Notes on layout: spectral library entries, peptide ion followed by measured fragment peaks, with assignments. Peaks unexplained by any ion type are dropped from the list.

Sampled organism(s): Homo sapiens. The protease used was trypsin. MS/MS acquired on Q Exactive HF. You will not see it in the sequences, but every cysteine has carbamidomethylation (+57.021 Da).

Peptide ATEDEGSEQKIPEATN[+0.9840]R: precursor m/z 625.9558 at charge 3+
145.097: 0.15 a2
155.081: 0.07 b2-H2O
173.093: 0.19 b2
175.119: 0.15 y1
201.088: 0.05 int EA
227.101: 0.05 int PE
257.160: 0.04 int QK
284.123: 0.08 b3-H2O
344.666: 0.12 y6^2+
462.228: 0.14 y4
665.833: 0.09 y12^2+
688.326: 1.00 y6
787.866: 0.10 y14^2+
788.372: 0.11 y14^2+ 13C
801.410: 0.10 y7
843.888: 0.05 y15-NH3^2+
852.379: 0.15 y15^2+
929.513: 0.06 y8
Posterior probability: 85%